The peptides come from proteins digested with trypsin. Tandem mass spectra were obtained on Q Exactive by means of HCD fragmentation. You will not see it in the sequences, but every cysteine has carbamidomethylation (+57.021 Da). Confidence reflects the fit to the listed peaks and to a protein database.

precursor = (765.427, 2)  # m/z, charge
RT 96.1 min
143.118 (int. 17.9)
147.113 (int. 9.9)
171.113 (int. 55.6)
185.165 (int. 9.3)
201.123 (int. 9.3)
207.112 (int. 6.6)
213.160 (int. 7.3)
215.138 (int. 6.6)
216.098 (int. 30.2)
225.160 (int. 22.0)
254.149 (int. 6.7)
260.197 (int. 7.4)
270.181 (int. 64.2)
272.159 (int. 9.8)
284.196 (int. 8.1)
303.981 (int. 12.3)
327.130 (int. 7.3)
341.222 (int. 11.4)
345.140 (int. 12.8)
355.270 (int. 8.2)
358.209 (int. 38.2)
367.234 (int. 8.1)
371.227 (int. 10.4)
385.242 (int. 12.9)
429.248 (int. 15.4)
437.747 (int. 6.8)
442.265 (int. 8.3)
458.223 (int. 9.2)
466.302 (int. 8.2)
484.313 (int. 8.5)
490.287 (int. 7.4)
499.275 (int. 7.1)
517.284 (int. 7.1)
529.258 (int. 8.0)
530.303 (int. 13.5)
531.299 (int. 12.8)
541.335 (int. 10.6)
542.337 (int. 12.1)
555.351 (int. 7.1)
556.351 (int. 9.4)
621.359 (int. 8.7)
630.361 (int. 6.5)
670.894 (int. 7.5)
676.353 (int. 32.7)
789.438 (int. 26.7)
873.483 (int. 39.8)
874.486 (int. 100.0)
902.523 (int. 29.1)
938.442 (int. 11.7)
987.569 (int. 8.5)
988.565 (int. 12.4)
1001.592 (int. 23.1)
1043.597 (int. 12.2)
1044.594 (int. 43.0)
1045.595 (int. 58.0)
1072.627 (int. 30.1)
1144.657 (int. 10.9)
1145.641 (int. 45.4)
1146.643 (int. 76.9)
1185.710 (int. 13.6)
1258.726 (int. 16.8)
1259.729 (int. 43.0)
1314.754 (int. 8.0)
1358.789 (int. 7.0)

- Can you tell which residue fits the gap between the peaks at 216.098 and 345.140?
  Gap of 129.042 observed, consistent with residue mass 129.043 for glutamate (E).

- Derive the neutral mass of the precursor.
  Take the m/z, subtract 1.00728, multiply what remains by 2, and you get 1528.839 Da.

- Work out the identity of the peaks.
  147.11 y(1), 260.20 y(2), 490.29 y(4), 676.35 y(6), 789.44 y(7), 902.52 y(8), 1001.59 y(9), 1072.63 y(10), 1185.71 y(11), 1314.75 y(12), 216.10 b(2), 345.14 b(3), 458.22 b(4), 529.26 b(5), 371.23 y(3)-18, 327.13 b(3)-18, 284.20 internal LAV

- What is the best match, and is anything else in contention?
  NTELAVLLGETEIK [99%]
Apparently also in the isolation window: VAVLTGLPFVTAPNK/2 at m/z 763.95, with 171.11 b(2), 270.18 b(3), 358.21 y(3), 429.25 y(4), 484.31 b(5), 541.34 b(6), 873.48 y(8), 1043.60 y(10)